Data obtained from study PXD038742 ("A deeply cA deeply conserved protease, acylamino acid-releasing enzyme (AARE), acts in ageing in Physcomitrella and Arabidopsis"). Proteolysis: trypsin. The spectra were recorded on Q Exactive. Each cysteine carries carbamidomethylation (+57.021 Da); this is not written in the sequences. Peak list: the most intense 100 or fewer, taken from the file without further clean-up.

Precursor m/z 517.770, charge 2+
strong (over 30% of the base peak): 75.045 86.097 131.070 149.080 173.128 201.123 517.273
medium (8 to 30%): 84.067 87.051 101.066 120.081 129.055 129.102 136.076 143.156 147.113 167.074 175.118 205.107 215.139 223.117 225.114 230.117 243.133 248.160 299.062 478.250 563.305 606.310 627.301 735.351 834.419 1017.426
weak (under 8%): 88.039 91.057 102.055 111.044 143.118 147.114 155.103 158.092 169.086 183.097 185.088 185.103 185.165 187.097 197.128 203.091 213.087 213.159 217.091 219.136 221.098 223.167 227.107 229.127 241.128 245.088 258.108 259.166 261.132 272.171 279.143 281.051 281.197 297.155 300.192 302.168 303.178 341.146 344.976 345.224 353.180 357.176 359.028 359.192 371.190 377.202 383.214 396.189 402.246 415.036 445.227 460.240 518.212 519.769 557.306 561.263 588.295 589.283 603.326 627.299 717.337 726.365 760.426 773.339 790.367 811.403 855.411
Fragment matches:
86.10  immonium L/I
102.06  immonium E
129.10  y_1-H2O
147.11  y_1
173.13  a_2
201.12  b_2
248.16  y_2
300.19  b_3
357.18  int VEQ
359.19  y_3-H2O
377.20  y_3
460.24  y_4-H2O
478.25  y_4
588.30  y_5-H2O
589.28  y_5-NH3
606.31  y_5
717.34  y_6-H2O
735.35  y_6
834.42  y_7
Sequence: SLVEQTETK
Conf.: secure
Could also be: none
Molecular formula: C43H75N11O18; Calculated mass: 1033.5292 Da; Matched intensity: 32%; Backbone bonds with an ion: 7 of 8; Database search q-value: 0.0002; Residues the ladder does not order: S1-L2